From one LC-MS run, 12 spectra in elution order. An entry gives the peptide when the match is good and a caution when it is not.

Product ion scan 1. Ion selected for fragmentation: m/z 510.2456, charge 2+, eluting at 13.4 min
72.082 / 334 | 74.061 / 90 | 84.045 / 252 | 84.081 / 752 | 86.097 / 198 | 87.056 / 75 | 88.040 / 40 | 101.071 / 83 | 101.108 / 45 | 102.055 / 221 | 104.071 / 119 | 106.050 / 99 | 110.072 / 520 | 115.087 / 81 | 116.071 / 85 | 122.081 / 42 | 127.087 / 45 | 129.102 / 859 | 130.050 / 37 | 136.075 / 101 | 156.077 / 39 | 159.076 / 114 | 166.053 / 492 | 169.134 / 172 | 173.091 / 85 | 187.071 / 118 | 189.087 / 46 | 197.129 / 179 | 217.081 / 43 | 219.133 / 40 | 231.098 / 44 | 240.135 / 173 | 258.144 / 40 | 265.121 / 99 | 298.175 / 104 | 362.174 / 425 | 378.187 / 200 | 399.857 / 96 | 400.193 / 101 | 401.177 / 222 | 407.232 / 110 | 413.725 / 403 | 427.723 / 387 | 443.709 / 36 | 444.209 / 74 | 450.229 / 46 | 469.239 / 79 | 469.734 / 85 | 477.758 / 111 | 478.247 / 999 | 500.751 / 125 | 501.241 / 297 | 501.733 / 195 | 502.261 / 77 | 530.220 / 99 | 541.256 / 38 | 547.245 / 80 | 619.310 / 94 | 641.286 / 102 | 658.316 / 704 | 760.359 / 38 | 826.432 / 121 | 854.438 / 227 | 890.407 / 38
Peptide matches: {"KENAAGSPVM(ox)": "more likely than not"}
Marked peaks: 72.082 [immonium V]; 84.045 [immonium E-H2O]; 84.081 [immonium K-NH3]; 87.056 [immonium N]; 101.108 [a1]; 102.055 [immonium E]; 166.053 [y1]; 240.135 [b2-H2O]; 258.144 [b2]; 265.121 [y2]; 298.175 [y3-CH4SO]; 362.174 [y3]; 378.187 [b8++]; 427.723 [b9++]; 478.247 [parent-CH4SO++]; 501.241 [parent-H2O++]; 501.733 [parent-NH3++]; 641.286 [b7-NH3]; 658.316 [b7]; 854.438 [b9]

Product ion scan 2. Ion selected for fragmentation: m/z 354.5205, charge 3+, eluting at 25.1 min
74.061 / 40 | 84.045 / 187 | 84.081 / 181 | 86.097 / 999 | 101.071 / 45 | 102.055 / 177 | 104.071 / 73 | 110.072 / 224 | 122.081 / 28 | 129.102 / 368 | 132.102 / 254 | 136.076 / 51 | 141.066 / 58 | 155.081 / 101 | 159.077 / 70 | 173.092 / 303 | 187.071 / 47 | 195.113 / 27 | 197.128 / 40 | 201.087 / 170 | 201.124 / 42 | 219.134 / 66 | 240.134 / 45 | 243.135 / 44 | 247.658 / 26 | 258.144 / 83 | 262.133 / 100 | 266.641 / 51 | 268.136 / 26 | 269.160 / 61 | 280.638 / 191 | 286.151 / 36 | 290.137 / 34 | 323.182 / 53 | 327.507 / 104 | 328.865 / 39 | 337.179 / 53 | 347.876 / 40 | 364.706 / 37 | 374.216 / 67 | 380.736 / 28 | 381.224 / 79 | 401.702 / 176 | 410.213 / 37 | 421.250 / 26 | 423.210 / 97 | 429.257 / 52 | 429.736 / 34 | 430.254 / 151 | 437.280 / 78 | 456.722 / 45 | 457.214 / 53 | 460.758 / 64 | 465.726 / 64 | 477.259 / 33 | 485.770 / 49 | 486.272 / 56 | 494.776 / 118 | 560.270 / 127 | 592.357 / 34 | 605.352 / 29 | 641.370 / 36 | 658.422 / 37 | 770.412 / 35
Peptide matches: {"REHHIEQL": "highly likely"}
Marked peaks: 84.045 [immonium E-H2O]; 86.097 [immonium L/I]; 101.071 [immonium Q]; 102.055 [immonium E]; 110.072 [immonium H]; 132.102 [y1]; 243.135 [y2-NH3]; 280.638 [b4++]; 286.151 [b2]; 337.179 [b5++]; 401.702 [b6++]; 423.210 [b3]; 456.722 [b7-H2O++]; 457.214 [b7-NH3++]; 465.726 [b7++]; 560.270 [b4]

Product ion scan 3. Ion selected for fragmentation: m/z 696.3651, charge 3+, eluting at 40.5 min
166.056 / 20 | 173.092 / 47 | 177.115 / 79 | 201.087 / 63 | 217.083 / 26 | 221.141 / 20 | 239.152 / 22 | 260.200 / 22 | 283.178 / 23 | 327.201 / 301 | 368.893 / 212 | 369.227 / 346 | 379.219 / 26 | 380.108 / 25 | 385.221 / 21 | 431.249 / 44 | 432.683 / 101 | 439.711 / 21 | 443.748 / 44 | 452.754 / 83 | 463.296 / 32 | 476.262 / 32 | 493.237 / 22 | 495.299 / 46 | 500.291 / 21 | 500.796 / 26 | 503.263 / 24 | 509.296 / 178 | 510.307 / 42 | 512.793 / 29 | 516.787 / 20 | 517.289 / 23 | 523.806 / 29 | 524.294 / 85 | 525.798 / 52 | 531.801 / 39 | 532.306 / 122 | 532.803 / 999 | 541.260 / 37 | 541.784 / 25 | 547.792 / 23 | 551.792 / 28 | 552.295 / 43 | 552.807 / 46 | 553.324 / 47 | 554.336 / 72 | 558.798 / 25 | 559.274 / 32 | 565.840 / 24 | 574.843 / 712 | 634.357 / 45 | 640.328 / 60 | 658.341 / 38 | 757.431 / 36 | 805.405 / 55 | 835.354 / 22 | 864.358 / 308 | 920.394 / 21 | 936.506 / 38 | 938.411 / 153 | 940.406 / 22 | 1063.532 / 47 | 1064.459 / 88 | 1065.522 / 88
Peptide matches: no peptide assigned

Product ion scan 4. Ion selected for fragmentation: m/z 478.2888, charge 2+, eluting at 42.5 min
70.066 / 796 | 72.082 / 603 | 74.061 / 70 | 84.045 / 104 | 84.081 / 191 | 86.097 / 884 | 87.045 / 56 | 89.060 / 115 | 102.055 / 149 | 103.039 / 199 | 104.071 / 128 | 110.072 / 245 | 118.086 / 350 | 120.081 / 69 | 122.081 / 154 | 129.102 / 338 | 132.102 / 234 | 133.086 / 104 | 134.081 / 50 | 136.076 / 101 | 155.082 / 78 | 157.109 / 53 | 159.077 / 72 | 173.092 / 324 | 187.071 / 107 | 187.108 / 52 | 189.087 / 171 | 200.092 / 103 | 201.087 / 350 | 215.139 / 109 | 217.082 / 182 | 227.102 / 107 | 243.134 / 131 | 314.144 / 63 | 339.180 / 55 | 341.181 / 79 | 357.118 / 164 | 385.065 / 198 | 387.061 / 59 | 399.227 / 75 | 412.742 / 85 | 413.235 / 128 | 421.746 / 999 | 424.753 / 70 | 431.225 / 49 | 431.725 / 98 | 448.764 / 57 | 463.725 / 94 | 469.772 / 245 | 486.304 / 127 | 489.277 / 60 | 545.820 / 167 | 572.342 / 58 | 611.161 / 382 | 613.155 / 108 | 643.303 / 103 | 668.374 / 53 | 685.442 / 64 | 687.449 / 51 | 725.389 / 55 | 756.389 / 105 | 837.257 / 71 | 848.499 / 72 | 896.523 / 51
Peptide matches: no reliable match

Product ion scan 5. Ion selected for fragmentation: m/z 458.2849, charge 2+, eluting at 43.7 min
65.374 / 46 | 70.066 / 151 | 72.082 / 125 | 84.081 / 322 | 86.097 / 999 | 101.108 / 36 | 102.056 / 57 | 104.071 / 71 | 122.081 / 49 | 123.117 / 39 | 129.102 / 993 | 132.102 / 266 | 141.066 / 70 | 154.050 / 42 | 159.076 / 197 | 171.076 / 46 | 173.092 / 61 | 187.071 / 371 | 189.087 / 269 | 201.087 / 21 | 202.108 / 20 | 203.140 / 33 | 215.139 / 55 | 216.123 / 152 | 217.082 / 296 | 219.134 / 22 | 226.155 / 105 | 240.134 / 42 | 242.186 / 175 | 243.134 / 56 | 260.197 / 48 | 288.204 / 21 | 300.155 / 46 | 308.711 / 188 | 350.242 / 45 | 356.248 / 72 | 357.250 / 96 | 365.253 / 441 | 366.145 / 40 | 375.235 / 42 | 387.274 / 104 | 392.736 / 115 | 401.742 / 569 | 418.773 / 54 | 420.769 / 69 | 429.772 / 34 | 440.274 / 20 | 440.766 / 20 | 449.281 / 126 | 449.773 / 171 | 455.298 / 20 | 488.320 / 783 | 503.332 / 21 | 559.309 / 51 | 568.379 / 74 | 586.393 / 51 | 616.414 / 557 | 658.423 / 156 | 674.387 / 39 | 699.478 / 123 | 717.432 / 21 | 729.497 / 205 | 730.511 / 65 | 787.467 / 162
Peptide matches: no peptide assigned

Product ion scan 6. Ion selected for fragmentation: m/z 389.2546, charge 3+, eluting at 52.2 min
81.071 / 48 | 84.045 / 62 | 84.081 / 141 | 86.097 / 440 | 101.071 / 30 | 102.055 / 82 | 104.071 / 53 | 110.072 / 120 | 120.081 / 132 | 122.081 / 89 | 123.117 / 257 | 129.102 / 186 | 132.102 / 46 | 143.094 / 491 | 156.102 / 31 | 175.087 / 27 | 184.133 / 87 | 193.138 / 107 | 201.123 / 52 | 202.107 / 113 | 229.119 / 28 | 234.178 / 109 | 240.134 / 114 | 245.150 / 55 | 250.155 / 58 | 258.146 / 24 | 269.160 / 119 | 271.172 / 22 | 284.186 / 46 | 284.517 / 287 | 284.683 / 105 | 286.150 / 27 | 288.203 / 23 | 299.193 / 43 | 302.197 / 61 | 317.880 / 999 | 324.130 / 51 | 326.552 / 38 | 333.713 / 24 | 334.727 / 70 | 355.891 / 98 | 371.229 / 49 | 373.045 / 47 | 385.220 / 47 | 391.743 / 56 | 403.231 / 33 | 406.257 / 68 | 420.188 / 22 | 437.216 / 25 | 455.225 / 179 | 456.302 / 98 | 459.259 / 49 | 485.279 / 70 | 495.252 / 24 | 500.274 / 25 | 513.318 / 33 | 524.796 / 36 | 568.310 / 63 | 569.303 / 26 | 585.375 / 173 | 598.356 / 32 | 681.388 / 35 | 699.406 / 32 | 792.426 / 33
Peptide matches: unidentified

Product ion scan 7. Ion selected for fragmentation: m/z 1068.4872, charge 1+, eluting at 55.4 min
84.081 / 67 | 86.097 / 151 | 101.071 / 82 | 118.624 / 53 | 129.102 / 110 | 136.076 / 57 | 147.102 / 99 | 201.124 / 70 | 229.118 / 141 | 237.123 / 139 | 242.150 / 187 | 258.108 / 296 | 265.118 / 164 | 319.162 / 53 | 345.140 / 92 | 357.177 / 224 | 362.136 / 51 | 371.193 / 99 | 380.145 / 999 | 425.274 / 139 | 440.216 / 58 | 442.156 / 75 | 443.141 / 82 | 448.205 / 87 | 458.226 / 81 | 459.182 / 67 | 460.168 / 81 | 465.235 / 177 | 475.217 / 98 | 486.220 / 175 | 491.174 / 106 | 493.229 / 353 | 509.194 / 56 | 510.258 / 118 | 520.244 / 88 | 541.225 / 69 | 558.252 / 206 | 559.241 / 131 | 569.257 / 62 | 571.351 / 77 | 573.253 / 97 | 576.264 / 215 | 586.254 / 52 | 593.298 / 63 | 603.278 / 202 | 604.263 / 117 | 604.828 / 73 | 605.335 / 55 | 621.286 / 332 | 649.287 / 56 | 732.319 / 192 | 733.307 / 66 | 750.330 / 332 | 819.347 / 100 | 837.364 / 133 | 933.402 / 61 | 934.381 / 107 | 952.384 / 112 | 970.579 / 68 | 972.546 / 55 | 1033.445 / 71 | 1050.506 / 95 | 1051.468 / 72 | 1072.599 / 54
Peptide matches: {"TYDLQESNV": "highly likely"}
Marked peaks: 86.097 [immonium L/I]; 101.071 [immonium Q]; 136.076 [immonium Y]; 201.124 [internal DL-CO]; 229.118 [internal DL]; 237.123 [a2]; 242.150 [internal LQ]; 258.108 [internal QE]; 265.118 [b2]; 319.162 [y3]; 345.140 [internal QES]; 357.177 [internal DLQ]; 371.193 [internal LQE]; 380.145 [b3]; 448.205 [y4]; 458.226 [internal LQES]; 459.182 [internal QESN]; 465.235 [a4]; 475.217 [b4-H2O]; 486.220 [internal DLQE]; 493.229 [b4]; 520.244 [internal YDLQ]; 558.252 [y5-H2O]; 559.241 [y5-NH3]; 576.264 [y5]; 593.298 [a5]; 603.278 [b5-H2O]; 604.263 [b5-NH3]; 621.286 [b5]; 732.319 [b6-H2O]; 733.307 [b6-NH3]; 750.330 [b6]; 819.347 [b7-H2O]; 837.364 [b7]; 933.402 [b8-H2O]; 934.381 [b8-NH3]; 1051.468 [parent-NH3]

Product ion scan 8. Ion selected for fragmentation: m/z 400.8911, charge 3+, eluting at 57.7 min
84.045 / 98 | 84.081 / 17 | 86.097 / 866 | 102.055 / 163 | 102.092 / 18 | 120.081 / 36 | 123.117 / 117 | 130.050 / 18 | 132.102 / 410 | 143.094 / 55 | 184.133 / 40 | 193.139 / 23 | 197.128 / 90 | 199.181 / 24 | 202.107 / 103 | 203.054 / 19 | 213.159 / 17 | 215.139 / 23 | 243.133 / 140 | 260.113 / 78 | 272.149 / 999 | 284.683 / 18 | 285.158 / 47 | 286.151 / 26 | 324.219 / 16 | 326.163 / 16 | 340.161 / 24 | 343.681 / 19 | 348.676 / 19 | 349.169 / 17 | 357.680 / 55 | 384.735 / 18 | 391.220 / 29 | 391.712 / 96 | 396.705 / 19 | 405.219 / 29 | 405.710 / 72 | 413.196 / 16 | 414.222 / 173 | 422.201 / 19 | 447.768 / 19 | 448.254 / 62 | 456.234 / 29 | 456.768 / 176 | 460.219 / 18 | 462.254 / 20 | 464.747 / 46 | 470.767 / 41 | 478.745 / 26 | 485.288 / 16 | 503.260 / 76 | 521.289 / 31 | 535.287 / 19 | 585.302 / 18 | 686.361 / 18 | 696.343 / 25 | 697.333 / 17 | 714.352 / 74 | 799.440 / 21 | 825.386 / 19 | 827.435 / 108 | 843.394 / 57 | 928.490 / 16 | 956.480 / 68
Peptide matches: {"REKGNEILEL": "highly likely"}
Marked peaks: 84.045 [immonium E-H2O]; 84.081 [immonium K-NH3]; 86.097 [immonium L/I]; 102.055 [immonium E]; 132.102 [y1]; 243.133 [y2-H2O]; 286.151 [b2]; 348.676 [b6-H2O++]; 349.169 [b6-NH3++]; 357.680 [b6++]; 405.219 [b7-H2O++]; 405.710 [b7-NH3++]; 414.222 [b7++]; 462.254 [b8-NH3++]; 470.767 [b8++]; 535.287 [b9++]; 686.361 [a6]; 696.343 [b6-H2O]; 697.333 [b6-NH3]; 714.352 [b6]; 799.440 [a7]; 827.435 [b7]

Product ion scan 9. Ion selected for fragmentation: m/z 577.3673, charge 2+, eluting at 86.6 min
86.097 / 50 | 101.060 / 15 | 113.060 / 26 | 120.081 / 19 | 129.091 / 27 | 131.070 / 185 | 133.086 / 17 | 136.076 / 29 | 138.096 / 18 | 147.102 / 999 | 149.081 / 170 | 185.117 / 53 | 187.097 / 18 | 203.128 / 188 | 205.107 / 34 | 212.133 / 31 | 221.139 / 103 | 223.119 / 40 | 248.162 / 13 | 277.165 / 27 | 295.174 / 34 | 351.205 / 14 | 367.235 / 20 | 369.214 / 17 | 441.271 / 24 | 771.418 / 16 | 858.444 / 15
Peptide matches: unassigned

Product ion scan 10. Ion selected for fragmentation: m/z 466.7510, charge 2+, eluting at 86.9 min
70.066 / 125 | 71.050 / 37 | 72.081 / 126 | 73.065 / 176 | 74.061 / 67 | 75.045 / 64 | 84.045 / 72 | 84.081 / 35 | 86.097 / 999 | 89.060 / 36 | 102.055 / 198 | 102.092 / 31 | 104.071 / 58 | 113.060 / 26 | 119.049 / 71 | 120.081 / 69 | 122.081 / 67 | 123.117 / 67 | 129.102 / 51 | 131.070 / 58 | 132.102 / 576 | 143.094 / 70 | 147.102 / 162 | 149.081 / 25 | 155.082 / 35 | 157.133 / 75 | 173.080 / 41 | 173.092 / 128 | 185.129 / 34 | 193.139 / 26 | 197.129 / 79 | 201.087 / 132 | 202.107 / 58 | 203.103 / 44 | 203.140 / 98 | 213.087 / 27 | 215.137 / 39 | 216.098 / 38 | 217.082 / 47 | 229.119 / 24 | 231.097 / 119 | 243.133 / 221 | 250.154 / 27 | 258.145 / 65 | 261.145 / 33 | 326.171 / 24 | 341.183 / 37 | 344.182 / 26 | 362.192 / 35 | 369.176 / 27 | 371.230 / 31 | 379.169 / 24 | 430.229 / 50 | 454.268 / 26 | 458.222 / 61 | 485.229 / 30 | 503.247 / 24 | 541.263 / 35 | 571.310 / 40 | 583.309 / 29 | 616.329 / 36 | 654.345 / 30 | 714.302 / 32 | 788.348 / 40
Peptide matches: {"TAVALDTEI": "less likely", "KEAELTEI": "less likely", "TEVQLTEL": "less likely"}
The fragments do not clearly separate these candidates.
Marked peaks, taking the likeliest candidate: 72.081 [immonium V]; 74.061 [a1]; 84.045 [immonium E-H2O]; 86.097 [immonium L/I]; 102.055 [immonium E]; 132.102 [y1]; 155.082 [b2-H2O]; 157.133 [internal AL-CO]; 173.092 [b2]; 185.129 [internal AL]; 203.103 [internal TE-CO]; 213.087 [internal TE-H2O]; 217.082 [internal DT]; 229.119 [internal LD]; 231.097 [internal TE]; 243.133 [y2-H2O]; 261.145 [y2]; 344.182 [y3-H2O]; 362.192 [y3]; 571.310 [b6]; 654.345 [b7-H2O]

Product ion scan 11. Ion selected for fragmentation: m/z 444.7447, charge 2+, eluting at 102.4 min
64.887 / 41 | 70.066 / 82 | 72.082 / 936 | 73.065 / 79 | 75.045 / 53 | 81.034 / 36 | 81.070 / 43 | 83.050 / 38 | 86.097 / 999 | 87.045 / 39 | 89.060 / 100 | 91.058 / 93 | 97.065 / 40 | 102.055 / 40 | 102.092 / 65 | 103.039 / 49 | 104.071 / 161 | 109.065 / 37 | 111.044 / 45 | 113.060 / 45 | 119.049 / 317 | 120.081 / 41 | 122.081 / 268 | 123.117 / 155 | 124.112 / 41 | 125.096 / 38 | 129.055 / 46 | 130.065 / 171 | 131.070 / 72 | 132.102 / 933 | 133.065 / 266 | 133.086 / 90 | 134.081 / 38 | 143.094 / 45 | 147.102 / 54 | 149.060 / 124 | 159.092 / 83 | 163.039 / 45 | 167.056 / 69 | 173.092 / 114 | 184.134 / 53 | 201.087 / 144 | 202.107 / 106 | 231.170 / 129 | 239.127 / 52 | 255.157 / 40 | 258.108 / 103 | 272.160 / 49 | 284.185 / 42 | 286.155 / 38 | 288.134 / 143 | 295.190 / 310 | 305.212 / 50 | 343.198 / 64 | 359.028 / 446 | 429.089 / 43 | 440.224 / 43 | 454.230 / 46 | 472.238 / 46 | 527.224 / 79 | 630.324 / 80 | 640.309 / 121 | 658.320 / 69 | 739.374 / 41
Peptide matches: {"AEGITWVL": "highly likely"}
Marked peaks: 72.082 [immonium V]; 86.097 [immonium L/I]; 102.055 [immonium E]; 132.102 [y1]; 159.092 [immonium W]; 173.092 [a2]; 201.087 [b2]; 231.170 [y2]; 258.108 [b3]; 272.160 [internal GIT]; 286.155 [internal WV]; 288.134 [internal TW]; 454.230 [b5-H2O]; 472.238 [b5]; 630.324 [a6]; 640.309 [b6-H2O]; 658.320 [b6]; 739.374 [b7-H2O]

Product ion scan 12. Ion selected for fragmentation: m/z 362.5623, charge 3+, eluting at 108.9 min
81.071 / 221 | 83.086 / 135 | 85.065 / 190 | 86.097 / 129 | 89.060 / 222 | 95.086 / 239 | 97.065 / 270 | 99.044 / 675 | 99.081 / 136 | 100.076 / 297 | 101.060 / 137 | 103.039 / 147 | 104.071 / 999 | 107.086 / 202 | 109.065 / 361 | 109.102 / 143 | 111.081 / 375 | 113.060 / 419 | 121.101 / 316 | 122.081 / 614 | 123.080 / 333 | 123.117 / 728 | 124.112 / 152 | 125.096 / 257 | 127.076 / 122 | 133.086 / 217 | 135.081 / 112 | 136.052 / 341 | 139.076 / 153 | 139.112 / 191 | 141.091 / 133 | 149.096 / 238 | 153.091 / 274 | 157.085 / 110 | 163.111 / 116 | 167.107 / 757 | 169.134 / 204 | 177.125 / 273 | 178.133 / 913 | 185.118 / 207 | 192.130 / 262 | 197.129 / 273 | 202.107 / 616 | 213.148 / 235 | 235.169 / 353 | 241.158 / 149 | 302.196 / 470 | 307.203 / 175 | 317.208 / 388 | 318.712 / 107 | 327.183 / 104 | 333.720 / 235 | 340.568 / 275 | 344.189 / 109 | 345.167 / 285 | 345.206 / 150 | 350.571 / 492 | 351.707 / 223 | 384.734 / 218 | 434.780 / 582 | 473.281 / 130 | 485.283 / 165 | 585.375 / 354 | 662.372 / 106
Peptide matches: not identified

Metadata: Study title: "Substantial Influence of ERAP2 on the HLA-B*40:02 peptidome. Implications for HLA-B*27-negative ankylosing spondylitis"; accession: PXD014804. The biological material was derived from Homo sapiens. Recorded for this sample: strain: HMy2.C1R transfected with HLA-B*40:02; material: B lymphoblastoid cells; extract: HLA class I-bound peptides (W6/32 immunoaffinity, acid elution). Was there a digestion step? No, the peptides were measured without protease treatment. Spectra were acquired by HCD fragmentation; the instrument was Q Exactive.